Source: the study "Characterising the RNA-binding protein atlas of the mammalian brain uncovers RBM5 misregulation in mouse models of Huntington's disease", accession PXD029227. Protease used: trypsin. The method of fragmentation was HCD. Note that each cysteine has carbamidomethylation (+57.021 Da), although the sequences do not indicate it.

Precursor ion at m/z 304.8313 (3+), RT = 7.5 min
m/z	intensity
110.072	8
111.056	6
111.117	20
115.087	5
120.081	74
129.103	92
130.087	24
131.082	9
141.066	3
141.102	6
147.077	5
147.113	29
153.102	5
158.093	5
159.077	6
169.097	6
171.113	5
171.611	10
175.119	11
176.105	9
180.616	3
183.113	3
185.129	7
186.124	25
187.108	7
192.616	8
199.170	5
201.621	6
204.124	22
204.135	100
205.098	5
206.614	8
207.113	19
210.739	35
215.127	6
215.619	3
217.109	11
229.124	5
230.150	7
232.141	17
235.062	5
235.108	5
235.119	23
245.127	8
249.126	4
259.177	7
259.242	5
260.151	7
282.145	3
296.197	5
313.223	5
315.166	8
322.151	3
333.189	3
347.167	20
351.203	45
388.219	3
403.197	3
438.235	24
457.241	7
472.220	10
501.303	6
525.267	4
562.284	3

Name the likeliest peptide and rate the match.
TKGTSSFGK, 99%

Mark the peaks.
  204.135 y2
  129.103 y1-H2O
  120.081 imm. F
  351.203 y3
  147.113 y1
  186.124 y2-H2O
  438.235 y4
  130.087 y1-NH3
  207.113 int(SF-CO)
  176.105 y3++
  131.082 int(GT-CO)
  259.177 a3
  457.241 b5-H2O
  187.108 y2-NH3
  230.150 b2
  159.077 int(GT)
  205.098 int(FG)
  229.124 b5-H2O++
  235.108 int(SF)
  525.267 y5
  141.066 int(GT-H2O)
  388.219 b4
  562.284 b6

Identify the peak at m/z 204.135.
m/z 204.135 is assigned as y2, that is, the last 2 residues (GK), charge 1+.

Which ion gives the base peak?
The peak at m/z 204.135 is the ion y2, which here means the last 2 residues (GK), charge 1+.